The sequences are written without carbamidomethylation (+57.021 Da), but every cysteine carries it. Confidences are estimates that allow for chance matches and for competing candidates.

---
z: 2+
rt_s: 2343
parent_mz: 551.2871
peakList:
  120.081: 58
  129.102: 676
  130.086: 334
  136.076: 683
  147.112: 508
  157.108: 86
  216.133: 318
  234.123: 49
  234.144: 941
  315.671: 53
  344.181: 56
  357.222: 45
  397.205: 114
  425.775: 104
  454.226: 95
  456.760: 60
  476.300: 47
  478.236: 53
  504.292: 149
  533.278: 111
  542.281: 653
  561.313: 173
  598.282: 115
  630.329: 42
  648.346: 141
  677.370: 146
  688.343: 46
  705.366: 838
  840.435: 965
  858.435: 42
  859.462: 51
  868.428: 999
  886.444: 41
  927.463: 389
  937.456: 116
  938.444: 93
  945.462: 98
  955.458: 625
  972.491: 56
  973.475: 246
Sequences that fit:
- RSLFGSGYSK | 99%
Molecular formula: C49H76N14O15 | Theoretical neutral mass: 1100.5615 Da | Mass error: -1.6 ppm | Measured neutral mass: 1100.560 Da
Peak identities: 147.112: y1, 234.144: y2, 397.205: y3, 454.226: y4, 598.282: y6, 858.435: y8, 945.462: y9, 357.222: b3, 504.292: b4, 561.313: b5, 648.346: b6, 705.366: b7, 868.428: b8, 955.458: b9, 478.236: b9++, 129.102: y1-H2O, 130.086: y1-NH3, 216.133: y2-H2O, 927.463: y9-H2O, 630.329: b6-H2O, 315.671: b6-H2O++, 688.343: b7-NH3, 344.181: b7-H2O++, 937.456: b9-H2O, 938.444: b9-NH3, 476.300: a4, 677.370: a7, 840.435: a8, 542.281: precursor-H2O++, 120.081: imm F, 136.076: imm Y

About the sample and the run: The sample was obtained from Homo sapiens. The experiment used HCD for fragmentation.